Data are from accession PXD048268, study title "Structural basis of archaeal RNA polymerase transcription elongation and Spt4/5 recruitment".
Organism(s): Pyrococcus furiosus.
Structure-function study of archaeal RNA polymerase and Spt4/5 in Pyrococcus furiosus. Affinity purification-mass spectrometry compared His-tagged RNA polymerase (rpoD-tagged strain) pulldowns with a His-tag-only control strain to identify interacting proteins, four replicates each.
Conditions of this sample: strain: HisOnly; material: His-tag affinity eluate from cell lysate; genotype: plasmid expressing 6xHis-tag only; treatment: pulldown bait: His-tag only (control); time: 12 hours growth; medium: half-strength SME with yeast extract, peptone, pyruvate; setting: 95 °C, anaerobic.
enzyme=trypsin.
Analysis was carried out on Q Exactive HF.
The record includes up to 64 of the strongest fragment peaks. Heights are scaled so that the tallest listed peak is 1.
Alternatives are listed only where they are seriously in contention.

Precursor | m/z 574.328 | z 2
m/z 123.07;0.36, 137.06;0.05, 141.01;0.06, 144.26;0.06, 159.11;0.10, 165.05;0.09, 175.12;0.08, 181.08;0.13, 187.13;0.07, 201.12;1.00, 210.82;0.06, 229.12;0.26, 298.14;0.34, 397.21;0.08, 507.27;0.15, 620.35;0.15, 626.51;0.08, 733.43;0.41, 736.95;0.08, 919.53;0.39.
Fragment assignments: 175.12 y1; 507.27 y4; 620.35 y5; 733.43 y6; 919.53 y8; 229.12 b2; 298.14 b3-H2O; 397.21 b4-H2O; 201.12 a2
Proposed peptides:
1) DISVLLNAFR	99%
PTMs: none
Chemical formula: C52H86N14O15
Bond coverage: 5 of 9
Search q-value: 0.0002
Source protein: non-specific serine/threonine protein kinase (PFDSM3638_01835, A0A5C0XTL3)
Location: 272-281
Taxon: Pyrococcus furiosus
Precursor neutral mass: 1146.641 Da
Order taken from the database: D1-I2, S3-V4, N7-F9